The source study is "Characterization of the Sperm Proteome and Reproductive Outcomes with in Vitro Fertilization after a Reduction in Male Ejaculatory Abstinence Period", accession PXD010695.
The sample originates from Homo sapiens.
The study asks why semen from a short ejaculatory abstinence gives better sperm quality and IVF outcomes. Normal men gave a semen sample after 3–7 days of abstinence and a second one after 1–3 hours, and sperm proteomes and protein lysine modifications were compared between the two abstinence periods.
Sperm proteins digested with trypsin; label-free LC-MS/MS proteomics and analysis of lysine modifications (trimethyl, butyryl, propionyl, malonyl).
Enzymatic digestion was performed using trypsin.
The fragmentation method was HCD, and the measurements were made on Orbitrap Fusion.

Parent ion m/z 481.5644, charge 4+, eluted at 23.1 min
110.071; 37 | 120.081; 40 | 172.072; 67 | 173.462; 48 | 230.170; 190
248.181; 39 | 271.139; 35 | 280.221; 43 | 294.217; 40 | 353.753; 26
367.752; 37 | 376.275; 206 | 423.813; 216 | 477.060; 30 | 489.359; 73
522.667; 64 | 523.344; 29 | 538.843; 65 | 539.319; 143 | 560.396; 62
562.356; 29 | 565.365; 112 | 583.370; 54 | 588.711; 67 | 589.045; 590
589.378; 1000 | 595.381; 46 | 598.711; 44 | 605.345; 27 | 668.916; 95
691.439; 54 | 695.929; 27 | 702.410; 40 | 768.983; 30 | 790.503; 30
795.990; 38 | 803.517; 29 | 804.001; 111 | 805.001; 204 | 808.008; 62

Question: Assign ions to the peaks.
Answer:
376.275,y1 +K[+229.1629]
423.813,y3^2 +IK[+229.1629]
538.843,y5^2 +DD
595.381,y6^2 +L
668.916,y7^2 +F
294.217,b1^2 +[+229.1629]-K[+229.1629]
367.752,b2^2 +F
539.319,b5^2 +LDD
477.060,p-18^4
120.081,F immonium
230.170,tag ion

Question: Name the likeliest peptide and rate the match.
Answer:
  [+229.1629]-K[+229.1629]FLDDIK[+229.1629]K[+229.1629] (98%)

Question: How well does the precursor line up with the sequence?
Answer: That is an error of -4.7 ppm, since the calculated m/z is 481.5667.

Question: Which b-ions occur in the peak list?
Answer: b1, b2 and b5.

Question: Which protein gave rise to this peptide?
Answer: (E3-independent) E2 ubiquitin-conjugating enzyme (UBE2O, Q9C0C9), residues 852 to 859.